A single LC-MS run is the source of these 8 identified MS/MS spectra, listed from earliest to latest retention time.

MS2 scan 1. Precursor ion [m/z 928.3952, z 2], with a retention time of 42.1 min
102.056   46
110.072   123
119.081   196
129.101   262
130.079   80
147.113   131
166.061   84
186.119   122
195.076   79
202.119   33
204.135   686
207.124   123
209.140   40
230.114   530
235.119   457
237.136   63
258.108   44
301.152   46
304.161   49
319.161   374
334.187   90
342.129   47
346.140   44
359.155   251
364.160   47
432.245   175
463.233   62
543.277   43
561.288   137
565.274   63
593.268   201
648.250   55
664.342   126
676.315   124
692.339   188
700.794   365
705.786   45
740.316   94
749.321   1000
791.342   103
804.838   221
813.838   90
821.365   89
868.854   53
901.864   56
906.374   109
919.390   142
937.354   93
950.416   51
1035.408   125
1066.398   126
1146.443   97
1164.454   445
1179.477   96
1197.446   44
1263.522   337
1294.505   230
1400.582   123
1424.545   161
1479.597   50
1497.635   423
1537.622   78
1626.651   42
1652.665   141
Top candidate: TQEPHVEEDDDELDGK [99%]
Modified residues: none
Monoisotopic mass: 1854.7755 Da
Bond coverage: 14 of 15
Ion assignments:
mz,ion
102.056,imm(E)
110.072,imm(H)
129.101,y1-H2O
147.113,y1
202.119,a2
204.135,y2
207.124,int(PH-CO)
209.140,int(HV-CO)
230.114,b2
235.119,int(PH)
237.136,int(HV)
258.108,int(QE)
301.152,y3-H2O
319.161,y3
334.187,int(PHV)
342.129,b3-NH3
359.155,b3
364.160,int(EPH)
432.245,y4
463.233,int(EPHV)
543.277,y5-H2O
561.288,y5
565.274,a5
593.268,b5
648.250,b11++
664.342,a6
676.315,y6
692.339,b6
700.794,y12++
740.316,y13-H2O++
749.321,y13++
791.342,y7
804.838,y14-H2O++
813.838,y14++
906.374,y8
919.390,parent-H2O++
950.416,b8
1035.408,y9
1146.443,y10-H2O
1164.454,y10
1263.522,y11
1400.582,y12
1424.545,b12
1497.635,y13
1537.622,b13
1652.665,b14

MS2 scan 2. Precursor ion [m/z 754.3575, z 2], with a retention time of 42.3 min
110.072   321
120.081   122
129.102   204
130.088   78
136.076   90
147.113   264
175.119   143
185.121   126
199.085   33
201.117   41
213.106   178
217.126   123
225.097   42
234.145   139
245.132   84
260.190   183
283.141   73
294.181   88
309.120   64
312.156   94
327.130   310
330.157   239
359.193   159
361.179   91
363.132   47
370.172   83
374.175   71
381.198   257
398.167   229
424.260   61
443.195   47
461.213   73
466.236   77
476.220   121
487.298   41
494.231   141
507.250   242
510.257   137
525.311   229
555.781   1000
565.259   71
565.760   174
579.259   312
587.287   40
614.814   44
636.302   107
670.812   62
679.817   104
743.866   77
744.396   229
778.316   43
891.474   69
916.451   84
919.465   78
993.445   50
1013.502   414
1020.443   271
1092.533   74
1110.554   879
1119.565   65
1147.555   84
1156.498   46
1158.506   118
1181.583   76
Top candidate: DPNAPPGDAGEQAIR [99%]
Modified residues: none
Monoisotopic mass: 1506.7063 Da
Bond coverage: 7 of 14
Ion assignments:
mz,ion
175.119,y1
283.141,int(PNA)
309.120,b3-H2O
327.130,b3
370.172,a4
398.167,b4
487.298,y4
507.250,y10++
555.781,y11++
744.396,y7
916.451,y9
1013.502,y10
1092.533,y11-H2O
1110.554,y11
1181.583,y12

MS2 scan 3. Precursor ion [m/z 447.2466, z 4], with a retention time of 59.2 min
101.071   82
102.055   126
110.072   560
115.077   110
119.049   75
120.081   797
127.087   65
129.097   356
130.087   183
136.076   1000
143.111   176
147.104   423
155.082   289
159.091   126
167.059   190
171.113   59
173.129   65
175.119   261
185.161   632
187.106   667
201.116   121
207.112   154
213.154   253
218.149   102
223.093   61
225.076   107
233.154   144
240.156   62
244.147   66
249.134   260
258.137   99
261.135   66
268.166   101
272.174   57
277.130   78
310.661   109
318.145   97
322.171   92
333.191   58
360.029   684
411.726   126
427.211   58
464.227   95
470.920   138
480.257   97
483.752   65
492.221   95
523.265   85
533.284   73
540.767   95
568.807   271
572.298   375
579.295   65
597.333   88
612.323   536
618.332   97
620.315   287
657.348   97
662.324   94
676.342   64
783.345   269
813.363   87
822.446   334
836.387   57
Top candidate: VIYPGLPSHPQHELAK [90%]
Modified residues: none
Monoisotopic mass: 1784.9574 Da
Bond coverage: 7 of 15
Ion assignments:
mz,ion
101.071,imm(Q)
102.055,imm(E)
110.072,imm(H)
130.087,y1-NH3
136.076,imm(Y)
218.149,y2
268.166,int(PGL)
318.145,int(YPG)
411.726,y7++
470.920,y13+++
480.257,y8++
492.221,int(PQHE)
572.298,y10++
597.333,y5
657.348,y12++
676.342,int(PQHELA)
822.446,y7

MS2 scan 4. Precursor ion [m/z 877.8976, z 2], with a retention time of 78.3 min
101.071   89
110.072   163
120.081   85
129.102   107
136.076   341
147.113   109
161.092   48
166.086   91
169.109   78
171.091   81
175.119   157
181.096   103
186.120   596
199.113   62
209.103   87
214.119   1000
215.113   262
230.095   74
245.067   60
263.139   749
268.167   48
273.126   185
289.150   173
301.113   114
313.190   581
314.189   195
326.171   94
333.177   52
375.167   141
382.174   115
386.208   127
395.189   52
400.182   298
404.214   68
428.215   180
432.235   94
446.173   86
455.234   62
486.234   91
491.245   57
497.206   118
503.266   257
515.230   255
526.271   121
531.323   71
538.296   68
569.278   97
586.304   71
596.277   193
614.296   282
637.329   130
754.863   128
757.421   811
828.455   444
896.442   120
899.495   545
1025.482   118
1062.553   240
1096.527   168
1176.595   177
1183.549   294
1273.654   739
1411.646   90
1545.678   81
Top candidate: TSC[+45.9877]GSPNYAAPEVISGR [99%]
Modified residues: methylthio (MMTS) blocking on C3
Monoisotopic mass: 1753.7764 Da
Bond coverage: 8 of 16
Ion assignments:
mz,ion
136.076,imm(Y)
161.092,a2
175.119,y1
215.113,y2-NH3
326.171,int(PEV)
375.167,int(PNY)
531.323,y5
614.296,int(PNYAAP)
637.329,y12++
757.421,y7
828.455,y8
899.495,y9
1062.553,y10
1176.595,y11
1273.654,y12

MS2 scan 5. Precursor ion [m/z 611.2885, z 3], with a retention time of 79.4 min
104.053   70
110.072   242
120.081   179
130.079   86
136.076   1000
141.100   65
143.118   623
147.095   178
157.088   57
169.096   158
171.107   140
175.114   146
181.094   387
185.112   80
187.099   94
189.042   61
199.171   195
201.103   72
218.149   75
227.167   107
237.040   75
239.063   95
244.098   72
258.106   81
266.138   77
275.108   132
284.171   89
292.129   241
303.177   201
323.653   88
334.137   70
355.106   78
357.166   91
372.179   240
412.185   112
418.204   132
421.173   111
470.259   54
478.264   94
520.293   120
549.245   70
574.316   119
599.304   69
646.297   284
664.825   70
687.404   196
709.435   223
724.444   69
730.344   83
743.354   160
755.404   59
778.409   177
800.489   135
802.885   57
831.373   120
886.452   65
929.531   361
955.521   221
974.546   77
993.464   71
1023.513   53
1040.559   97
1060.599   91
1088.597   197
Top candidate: GISDMGFTHMTEIQHK [90%]
Modified residues: none
Monoisotopic mass: 1830.8393 Da
Bond coverage: 7 of 15
Ion assignments:
mz,ion
104.053,imm(M)
110.072,imm(H)
120.081,imm(F)
143.118,a2
284.171,y2
664.825,y11++
730.344,y12++
755.404,y6
831.373,y14++
886.452,y7
1023.513,y8
Likely interfering peptide: YQEIINEIAK [z=2] - y2 218.149, b2 292.129, b3 421.173, y5 574.316, y6 687.404, y7 800.489, y8 929.531

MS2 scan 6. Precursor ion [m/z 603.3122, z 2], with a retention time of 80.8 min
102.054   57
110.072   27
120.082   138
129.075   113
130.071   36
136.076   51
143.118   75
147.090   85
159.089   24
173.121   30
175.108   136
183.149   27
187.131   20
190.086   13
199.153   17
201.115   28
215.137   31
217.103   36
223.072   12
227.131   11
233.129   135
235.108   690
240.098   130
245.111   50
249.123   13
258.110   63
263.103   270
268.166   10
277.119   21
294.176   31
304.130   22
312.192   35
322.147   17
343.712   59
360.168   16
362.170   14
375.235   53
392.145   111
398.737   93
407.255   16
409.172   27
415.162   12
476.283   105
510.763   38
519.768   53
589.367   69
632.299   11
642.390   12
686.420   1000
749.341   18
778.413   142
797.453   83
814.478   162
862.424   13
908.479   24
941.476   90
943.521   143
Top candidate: DFEQPLTISR [99%]
Modified residues: none
Monoisotopic mass: 1204.6088 Da
Bond coverage: 6 of 9
Ion assignments:
mz,ion
102.054,imm(E)
120.082,imm(F)
215.137,int(LT)
235.108,a2
240.098,int(EQ-H2O)
249.123,int(FE-CO)
258.110,int(EQ)
263.103,b2
277.119,int(FE)
312.192,int(PLT)
343.712,y6++
375.235,y3
392.145,b3
398.737,y7-H2O++
476.283,y4
589.367,y5
686.420,y6
797.453,y7-NH3
814.478,y7
943.521,y8

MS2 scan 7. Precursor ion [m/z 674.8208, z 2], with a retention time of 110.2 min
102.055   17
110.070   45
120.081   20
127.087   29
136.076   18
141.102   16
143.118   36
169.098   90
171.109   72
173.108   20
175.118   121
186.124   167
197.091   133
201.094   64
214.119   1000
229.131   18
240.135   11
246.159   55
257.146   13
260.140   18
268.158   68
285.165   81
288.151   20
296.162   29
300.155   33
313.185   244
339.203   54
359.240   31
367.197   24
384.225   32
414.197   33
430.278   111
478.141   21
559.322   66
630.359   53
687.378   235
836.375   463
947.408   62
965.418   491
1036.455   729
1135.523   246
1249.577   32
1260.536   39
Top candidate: VNVAEC[+45.9877]GAEALAR [99%]
Modified residues: methylthio (MMTS) blocking on C6
Monoisotopic mass: 1347.6275 Da
Bond coverage: 12 of 12
Ion assignments:
mz,ion
102.055,imm(E)
175.118,y1
186.124,a2
197.091,b2-NH3
214.119,b2
229.131,y2-NH3
246.159,y2
296.162,b3-NH3
300.155,int(VAE)
313.185,b3
359.240,y3
367.197,b4-NH3
384.225,b4
414.197,int(NVAE)
430.278,y4
559.322,y5
630.359,y6
687.378,y7
836.375,y8
947.408,y9-H2O
965.418,y9
1036.455,y10
1135.523,y11
1249.577,y12

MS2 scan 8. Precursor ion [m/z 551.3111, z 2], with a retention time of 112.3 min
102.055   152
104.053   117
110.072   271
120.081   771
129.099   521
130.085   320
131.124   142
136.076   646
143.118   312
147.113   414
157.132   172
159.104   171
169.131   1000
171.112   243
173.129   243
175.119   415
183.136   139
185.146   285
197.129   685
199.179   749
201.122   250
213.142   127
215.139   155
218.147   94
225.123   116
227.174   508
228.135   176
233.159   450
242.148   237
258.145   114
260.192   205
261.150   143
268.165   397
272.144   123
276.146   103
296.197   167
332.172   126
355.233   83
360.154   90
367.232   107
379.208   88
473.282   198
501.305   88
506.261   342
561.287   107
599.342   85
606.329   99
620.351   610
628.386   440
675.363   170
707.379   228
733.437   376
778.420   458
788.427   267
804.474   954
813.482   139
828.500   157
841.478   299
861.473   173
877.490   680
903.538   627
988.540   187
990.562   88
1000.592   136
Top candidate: LSLNIDLDAK [90%]
Modified residues: none
Monoisotopic mass: 1100.6077 Da
Bond coverage: 6 of 9
Ion assignments:
mz,ion
130.085,y1-NH3
147.113,y1
173.129,a2
201.122,b2
218.147,y2
272.144,y5-H2O++
296.197,b3-H2O
561.287,y5
788.427,y7
988.540,y9
Likely interfering peptide: VPVALFALNR [z=2] - y1 175.119, b2 197.129, b4 367.232, y4 473.282, y5 620.351, y6 733.437, y7 804.474, y8 903.538, y9 1000.592

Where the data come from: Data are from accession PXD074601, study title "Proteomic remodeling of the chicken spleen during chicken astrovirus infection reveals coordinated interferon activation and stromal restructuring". Taxonomy: Gallus gallus. Sample details: strain: specific-pathogen-free White Leghorn; material: spleen; time: 4 days post-infection. Proteins were cut into peptides with trypsin. For these measurements the instrument was Q Exactive.